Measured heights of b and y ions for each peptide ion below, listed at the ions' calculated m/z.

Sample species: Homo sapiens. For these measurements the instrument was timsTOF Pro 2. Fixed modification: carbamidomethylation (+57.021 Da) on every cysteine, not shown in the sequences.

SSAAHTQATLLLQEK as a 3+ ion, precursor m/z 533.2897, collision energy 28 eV
276.155[46] [y2] 342.159[27] [b7++]
377.678[38] [b8++] 404.214[12] [y3]
428.201[37] [b9++] 454.204[20] [b5]
484.743[28] [b10++] 517.298[28] [y4]
541.285[43] [b11++] 555.252[5] [b6]
630.382[100] [y5] 641.362[6] [y11++]
676.880[5] [y12++] 683.311[19] [b7]
712.399[21] [y13++] 743.466[25] [y6]
754.348[28] [b8] 755.915[46] [y14++]
844.514[12] [y7] 855.396[13] [b9]
915.551[5] [y8] 968.480[11] [b10]
1043.609[6] [y9] 1081.564[5] [b11]
1144.657[5] [y10]

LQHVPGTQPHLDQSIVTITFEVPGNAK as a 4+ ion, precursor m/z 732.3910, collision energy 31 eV
379.209[18] [b3] 389.214[17] [y4]
431.227[21] [y8++] 431.233[11] [b8++]
478.277[22] [b4] 481.751[14] [y9++]
486.267[100] [y5] 538.293[9] [y10++]
548.288[12] [b10++] 575.330[6] [b5]
585.336[38] [y6] 588.817[17] [y11++]
604.830[9] [b11++] 632.352[10] [b6]
638.351[13] [y12++] 714.378[29] [y7]
726.373[15] [b13++] 733.399[8] [b7]
769.889[24] [b14++] 826.431[29] [b15++]
861.446[38] [y8] 861.458[12] [b8]
875.965[27] [b16++] 926.489[41] [b17++]
962.494[13] [y9] 983.031[13] [b18++]
1033.549[14] [y19++] 1033.555[3] [b19++]
1075.578[12] [y10] 1107.089[3] [b20++]
1176.613[11] [y22++] 1176.626[12] [y11]

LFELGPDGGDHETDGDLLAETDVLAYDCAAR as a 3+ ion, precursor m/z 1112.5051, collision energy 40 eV
246.156[50] [y2] 390.202[63] [b3]
477.224[48] [y4] 503.286[28] [b4]
560.308[34] [b5] 592.251[40] [y5]
657.361[66] [b6] 727.833[100] [y13++]
755.314[52] [y6] 772.388[24] [b7]
784.375[68] [y14++] 826.351[54] [y7]
828.345[82] [b16++] 884.887[62] [b17++]
939.435[57] [y8] 941.429[57] [b18++]
976.947[41] [b19++] 1038.504[12] [y9]
1041.469[51] [b20++] 1091.992[61] [b21++]
1149.506[15] [b22++] 1153.531[12] [y10]
1199.040[30] [b23++] 1254.053[28] [y23++]
1254.578[27] [y11] 1255.582[29] [b24++]
1291.101[38] [b25++]

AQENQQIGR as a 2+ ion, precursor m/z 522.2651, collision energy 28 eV
232.140[22] [y2] 329.146[29] [b3]
345.224[45] [y3] 443.188[53] [b4]
473.283[44] [y4] 571.247[20] [b5]
601.342[21] [y5] 715.385[37] [y6]
844.427[100] [y7]

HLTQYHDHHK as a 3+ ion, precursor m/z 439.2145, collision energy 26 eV
251.150[53] [b2] 284.172[11] [y2]
337.162[56] [y5++] 352.198[38] [b3]
421.231[32] [y3] 480.257[73] [b4]
516.736[48] [b8++] 533.247[100] [y8++]
536.258[35] [y4] 585.265[41] [b9++]
589.789[60] [y9++] 643.320[31] [b5]
673.316[29] [y5] 836.380[40] [y6]
895.406[41] [b7] 1032.465[44] [b8]

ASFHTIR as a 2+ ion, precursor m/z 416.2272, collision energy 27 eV
288.203[44] [y2] 389.251[73] [y3]
443.204[42] [b4] 526.310[100] [y4]
544.251[10] [b5] 657.336[25] [b6]
673.378[44] [y5] 760.410[34] [y6]

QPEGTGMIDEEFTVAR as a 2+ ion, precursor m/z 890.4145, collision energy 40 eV
246.156[100] [y2] 446.272[61] [y4]
570.252[27] [b6] 593.341[39] [y5]
701.292[59] [b7] 722.383[16] [y6]
814.376[59] [b8] 851.426[16] [y7]
966.453[13] [y8] 1058.446[43] [b10]
1079.537[13] [y9] 1210.577[56] [y10]

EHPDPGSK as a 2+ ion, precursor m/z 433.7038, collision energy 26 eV
234.145[6] [y2] 267.109[40] [b2]
291.166[38] [y3] 364.162[24] [b3]
388.219[100] [y4] 479.188[33] [b4]
503.246[13] [y5] 576.241[21] [b5]
600.299[98] [y6] 633.263[9] [b6]
720.295[15] [b7]

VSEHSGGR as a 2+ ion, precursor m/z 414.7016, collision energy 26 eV
289.162[35] [y3] 376.194[38] [y4]
453.209[16] [b4] 513.253[48] [y5]
540.241[4] [b5] 642.295[34] [y6]
654.284[8] [b7] 729.327[100] [y7]

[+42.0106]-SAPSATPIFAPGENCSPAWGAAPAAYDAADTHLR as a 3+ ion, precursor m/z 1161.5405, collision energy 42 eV
298.140[48] [b3] 385.172[18] [b4]
425.262[20] [y3] 456.209[57] [b5]
531.254[36] [y9++] 557.257[98] [b6]
602.291[45] [y11++] 650.818[100] [y12++]
654.309[18] [b7] 686.336[10] [y13++]
712.374[29] [y6] 750.365[21] [y15++]
767.393[32] [b8] 783.411[10] [y7]
843.405[36] [y16++] 898.438[27] [y8]
914.462[44] [b9] 970.966[39] [y19++]
985.499[39] [b10] 1249.561[40] [y24++]
1285.080[8] [y25++] 1300.628[11] [y12]
1463.682[26] [y28++]

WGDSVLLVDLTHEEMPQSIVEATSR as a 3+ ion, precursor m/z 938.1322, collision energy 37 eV
282.143[76] [y5++] 359.135[12] [b3]
363.199[33] [y3] 434.236[40] [y4]
446.167[58] [b4] 544.291[49] [y10++]
545.235[54] [b5] 563.278[27] [y5]
609.811[56] [y11++] 658.320[68] [b6]
662.347[29] [y6] 733.370[55] [b13++]
771.404[80] [b7] 775.431[12] [y7]
797.891[100] [b14++] 807.383[61] [y14++]
857.907[74] [y15++] 862.463[59] [y8]
863.411[38] [b15++] 870.472[41] [b8]
914.449[100] [y16++] 971.962[75] [y17++]
975.967[52] [b17++] 985.499[23] [b9]
1019.483[34] [b18++] 1021.497[33] [y18++]
1076.025[45] [b19++] 1078.039[47] [y19++]
1087.574[29] [y10] 1098.583[11] [b10]
1125.559[49] [b20++] 1134.581[74] [y20++]
1190.080[32] [b21++] 1218.615[39] [y11]
1225.599[37] [b22++] 1227.631[41] [y22++]
1313.655[24] [y24++]

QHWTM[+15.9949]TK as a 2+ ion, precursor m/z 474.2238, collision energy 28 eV
248.160[32] [y2] 266.125[50] [b2]
395.196[65] [y3] 452.204[32] [b3]
496.244[93] [y4] 682.323[100] [y5]
700.287[22] [b5] 819.382[49] [y6]

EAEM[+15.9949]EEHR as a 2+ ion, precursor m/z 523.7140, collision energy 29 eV
312.178[57] [y2] 330.130[26] [b3]
441.220[65] [y3] 570.263[100] [y4]
606.208[40] [b5] 717.298[26] [y5]
846.341[49] [y6]

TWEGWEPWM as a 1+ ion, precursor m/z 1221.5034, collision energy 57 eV
288.134[13] [b2] 336.138[13] [y2]
417.177[19] [b3] 433.190[100] [y3]
474.198[28] [b4] 562.233[8] [y4]
660.278[22] [b5] 748.312[25] [y5]
789.320[33] [b6] 805.334[23] [y6]
886.373[27] [b7] 934.376[21] [y7]
1072.452[36] [b8] 1120.456[14] [y8]